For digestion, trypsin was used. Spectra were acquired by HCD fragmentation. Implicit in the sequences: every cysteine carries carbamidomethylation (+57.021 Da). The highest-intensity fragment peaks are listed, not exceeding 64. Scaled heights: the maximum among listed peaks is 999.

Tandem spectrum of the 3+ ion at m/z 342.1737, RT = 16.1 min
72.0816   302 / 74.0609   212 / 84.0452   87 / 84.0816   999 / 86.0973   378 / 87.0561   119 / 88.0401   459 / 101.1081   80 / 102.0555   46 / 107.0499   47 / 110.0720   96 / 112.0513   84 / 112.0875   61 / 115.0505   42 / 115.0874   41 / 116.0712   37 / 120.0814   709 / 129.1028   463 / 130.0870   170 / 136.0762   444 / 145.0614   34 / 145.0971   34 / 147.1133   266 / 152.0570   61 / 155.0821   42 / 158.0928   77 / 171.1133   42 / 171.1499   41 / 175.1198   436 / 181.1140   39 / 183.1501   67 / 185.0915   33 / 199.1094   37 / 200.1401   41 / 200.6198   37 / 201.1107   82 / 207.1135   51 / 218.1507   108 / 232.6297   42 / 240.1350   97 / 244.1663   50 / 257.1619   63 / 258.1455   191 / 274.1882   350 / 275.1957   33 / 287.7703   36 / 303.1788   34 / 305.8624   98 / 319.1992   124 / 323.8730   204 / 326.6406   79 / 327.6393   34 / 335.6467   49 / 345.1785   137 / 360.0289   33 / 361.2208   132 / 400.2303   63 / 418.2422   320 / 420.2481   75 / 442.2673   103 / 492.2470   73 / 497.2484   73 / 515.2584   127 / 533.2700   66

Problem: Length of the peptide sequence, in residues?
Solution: It contains 9 residues.

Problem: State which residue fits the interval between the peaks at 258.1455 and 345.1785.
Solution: The spacing of 87.0330 matches serine (S), whose residue mass is 87.0320.

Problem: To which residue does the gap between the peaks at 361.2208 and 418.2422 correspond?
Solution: Peak-to-peak difference 57.0214; matches glycine (G), residue mass 57.0215.

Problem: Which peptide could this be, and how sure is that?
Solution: KESFDGSVR
Confidence: 99%

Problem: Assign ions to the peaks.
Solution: 175.1198 y1; 274.1882 y2; 361.2208 y3; 181.1140 y3^2+; 418.2422 y4; 533.2700 y5; 258.1455 b2; 345.1785 b3; 492.2470 b4; 158.0928 y1-17; 257.1619 y2-17; 400.2303 y4-18; 200.6198 y4-18^2+; 201.1107 y4-17^2+; 515.2584 y5-18; 240.1350 b2-18; 101.1081 a1; 72.0816 imm V; 84.0452 imm E-18; 84.0816 imm K-17; 88.0401 imm D; 102.0555 imm E; 112.0875 imm R-17; 120.0814 imm F

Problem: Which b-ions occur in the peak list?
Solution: b2, b3 and b4.

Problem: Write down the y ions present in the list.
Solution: y1, y2, y3, y4 and y5.